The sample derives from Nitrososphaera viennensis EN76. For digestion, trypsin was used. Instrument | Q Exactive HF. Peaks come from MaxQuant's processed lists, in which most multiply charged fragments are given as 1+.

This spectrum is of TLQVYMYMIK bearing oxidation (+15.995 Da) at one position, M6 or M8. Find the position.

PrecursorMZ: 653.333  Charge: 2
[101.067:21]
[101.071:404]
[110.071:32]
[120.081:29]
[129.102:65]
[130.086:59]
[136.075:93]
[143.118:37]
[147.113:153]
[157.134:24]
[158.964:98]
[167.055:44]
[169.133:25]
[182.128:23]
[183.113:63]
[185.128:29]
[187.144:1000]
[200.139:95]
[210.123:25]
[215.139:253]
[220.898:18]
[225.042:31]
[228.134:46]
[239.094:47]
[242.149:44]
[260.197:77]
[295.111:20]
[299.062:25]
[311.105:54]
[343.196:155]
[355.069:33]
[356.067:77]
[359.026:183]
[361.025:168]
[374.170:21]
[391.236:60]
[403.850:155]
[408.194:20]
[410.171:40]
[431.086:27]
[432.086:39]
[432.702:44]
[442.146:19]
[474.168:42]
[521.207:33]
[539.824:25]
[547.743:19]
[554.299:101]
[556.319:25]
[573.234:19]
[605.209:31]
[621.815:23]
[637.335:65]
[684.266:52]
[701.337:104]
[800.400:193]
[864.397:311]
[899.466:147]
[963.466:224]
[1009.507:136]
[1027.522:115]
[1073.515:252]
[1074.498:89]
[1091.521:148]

M6 fits y3 at 391.236 and y4 at 554.299; the alternative, M8, fails to. Result: site M6, TLQVYM[+15.9949]YMIK.

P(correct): 99%
Peak assignments: 147.113 [y1], 260.197 [y2], 391.236 [y3], 554.299 [y4], 701.337 [y5], 864.397 [y6], 432.702 [y6(2+)], 963.466 [y7], 1091.521 [y8], 215.139 [b2], 343.196 [b3], 129.102 [y1-H2O], 130.086 [y1-NH3], 637.335 [y5-CH4SO], 800.400 [y6-CH4SO], 899.466 [y7-CH4SO], 1027.522 [y8-CH4SO], 1074.498 [y8-NH3], 187.144 [a2], 200.139 [internal QV-CO], 228.134 [internal QV], 242.149 [internal LQ], 295.111 [internal YM], 311.105 [internal YM[+15.9949]], 408.194 [internal YMI], 410.171 [internal VYM[+15.9949]], 442.146 [internal M[+15.9949]YM], 474.168 [internal YM[+15.9949]Y], 573.234 [internal VYM[+15.9949]Y], 605.209 [internal YM[+15.9949]YM], 101.071 [Imm-Q], 136.075 [Imm-Y]